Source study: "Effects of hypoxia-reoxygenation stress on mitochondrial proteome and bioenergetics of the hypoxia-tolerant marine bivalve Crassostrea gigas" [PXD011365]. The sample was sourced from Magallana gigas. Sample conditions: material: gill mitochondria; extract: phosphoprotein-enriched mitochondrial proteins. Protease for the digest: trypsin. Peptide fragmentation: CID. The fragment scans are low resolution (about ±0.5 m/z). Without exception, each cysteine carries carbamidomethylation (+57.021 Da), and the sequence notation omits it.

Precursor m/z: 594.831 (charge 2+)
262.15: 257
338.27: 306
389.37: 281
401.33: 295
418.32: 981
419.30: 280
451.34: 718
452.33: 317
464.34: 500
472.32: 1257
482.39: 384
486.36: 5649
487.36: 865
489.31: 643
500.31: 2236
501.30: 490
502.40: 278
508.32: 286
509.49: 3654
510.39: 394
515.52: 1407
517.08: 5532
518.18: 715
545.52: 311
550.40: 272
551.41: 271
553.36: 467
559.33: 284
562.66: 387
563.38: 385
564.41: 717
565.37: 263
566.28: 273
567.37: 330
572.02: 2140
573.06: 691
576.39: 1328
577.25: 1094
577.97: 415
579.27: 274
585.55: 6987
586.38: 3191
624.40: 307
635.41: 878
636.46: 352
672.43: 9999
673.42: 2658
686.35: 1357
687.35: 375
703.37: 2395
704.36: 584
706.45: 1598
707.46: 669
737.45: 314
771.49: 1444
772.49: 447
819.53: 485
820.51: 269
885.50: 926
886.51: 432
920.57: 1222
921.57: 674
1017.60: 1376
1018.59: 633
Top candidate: VGFNVWPTLR [99%]
PTMs: none; Calculated mass: 1187.6451 Da; Explained intensity: 58%; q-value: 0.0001; Taxon: Magallana gigas; Residues whose order the peaks leave open: V1-G2, T8-R10
Peak identities: 672.43 y5, 585.55 p-H2O^2, 486.36 y4, 517.08 y8^2, 673.42 y5+i, 703.37 b6, 500.31 b5-NH3, 771.49 y6, 686.35 b6-NH3, 418.32 b4, 885.50 y7, 487.36 y4+i, 489.31 a5, 704.36 b6+i, 501.30 b5-NH3+i, 886.51 y7+i, 687.35 b6-NH3+i, 401.33 b4-NH3, 389.37 y3, 419.30 b4+i